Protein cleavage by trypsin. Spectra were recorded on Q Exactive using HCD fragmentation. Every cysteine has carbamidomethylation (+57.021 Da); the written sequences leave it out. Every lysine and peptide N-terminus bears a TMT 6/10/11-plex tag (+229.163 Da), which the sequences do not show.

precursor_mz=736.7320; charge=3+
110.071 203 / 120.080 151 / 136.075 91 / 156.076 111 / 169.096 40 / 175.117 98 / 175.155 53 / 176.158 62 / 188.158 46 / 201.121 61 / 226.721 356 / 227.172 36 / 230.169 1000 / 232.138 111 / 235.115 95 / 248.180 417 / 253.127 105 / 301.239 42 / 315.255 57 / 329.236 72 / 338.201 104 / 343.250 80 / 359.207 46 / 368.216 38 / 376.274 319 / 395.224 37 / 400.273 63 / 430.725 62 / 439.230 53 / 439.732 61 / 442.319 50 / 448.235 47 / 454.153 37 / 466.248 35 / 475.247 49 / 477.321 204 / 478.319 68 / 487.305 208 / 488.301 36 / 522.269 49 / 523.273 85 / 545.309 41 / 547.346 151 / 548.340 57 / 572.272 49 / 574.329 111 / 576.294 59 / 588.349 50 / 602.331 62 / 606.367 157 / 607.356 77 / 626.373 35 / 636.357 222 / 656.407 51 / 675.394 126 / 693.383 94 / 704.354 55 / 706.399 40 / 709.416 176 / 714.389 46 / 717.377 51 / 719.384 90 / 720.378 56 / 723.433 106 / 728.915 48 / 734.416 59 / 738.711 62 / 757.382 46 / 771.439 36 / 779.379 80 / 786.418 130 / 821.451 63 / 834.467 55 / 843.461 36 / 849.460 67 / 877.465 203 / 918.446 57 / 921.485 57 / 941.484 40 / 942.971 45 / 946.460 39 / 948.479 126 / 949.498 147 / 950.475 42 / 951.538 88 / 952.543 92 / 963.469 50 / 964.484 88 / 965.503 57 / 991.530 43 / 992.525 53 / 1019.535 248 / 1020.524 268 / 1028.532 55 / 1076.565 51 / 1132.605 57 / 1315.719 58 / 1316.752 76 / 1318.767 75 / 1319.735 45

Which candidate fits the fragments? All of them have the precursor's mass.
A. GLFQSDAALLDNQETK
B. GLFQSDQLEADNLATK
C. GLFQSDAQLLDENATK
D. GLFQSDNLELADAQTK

GLFQSDAALLDNQETK (A).

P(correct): 0.99
Annotated peaks: 230.17 whole tag | 376.27 y1 | 1020.52 b8 iso1 | 1019.54 b8 | 477.32 y2 | 877.47 b6 | 606.37 y3 | 120.08 imm(F) | 547.35 b3 | 948.48 b7 | 675.39 b4 | 478.32 y2 iso1 | 849.46 a6 | 400.27 b2 | 734.42 y4 | 548.34 b3 iso1 | 1132.61 b9 | 992.53 a8 iso1 | 717.38 y4-NH3 | 1076.57 y7 | 963.47 y6 | 588.35 y3-H2O | 359.21 y4-NH3++ | 991.53 a8 | 946.46 y6-NH3